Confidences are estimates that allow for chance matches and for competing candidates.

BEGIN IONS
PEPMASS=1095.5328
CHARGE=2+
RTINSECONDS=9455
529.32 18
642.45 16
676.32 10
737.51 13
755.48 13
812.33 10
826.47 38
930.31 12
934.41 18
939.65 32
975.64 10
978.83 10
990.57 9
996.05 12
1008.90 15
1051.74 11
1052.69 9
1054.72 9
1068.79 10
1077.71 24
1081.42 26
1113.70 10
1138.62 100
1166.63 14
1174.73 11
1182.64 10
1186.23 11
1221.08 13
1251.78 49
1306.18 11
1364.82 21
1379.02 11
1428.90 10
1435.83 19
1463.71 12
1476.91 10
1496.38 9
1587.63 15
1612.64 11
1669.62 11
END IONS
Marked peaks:
- y8, 934.41
- y9 +M(+15.99), 1081.42
- y10 +G, 1138.62
- y11 +L, 1251.78
- y12 +I, 1364.82
- y13 +A, 1435.83
- b4, 529.32
- b5 +I, 642.45
- b6 +I, 755.48
- b7 +A, 826.47
- b8 +I, 939.65
- b6-H2O, 737.51
Peptide: (+43.01)-ELQDIIAILGM(+15.99)DELGEEDK
Est. probability: 0.40
Measured neutral mass: 2189.051 Da

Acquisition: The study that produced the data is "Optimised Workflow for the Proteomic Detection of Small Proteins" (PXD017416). The analysed material came from Bacillus subtilis subsp. subtilis str. 168. Sample conditions: strain: 168 trp+; material: cells; extract: Lys-C digest; method: LTQ Orbitrap Elite, CID. Fragmentation type: CID. Expect fragment mass errors of up to 0.5 m/z.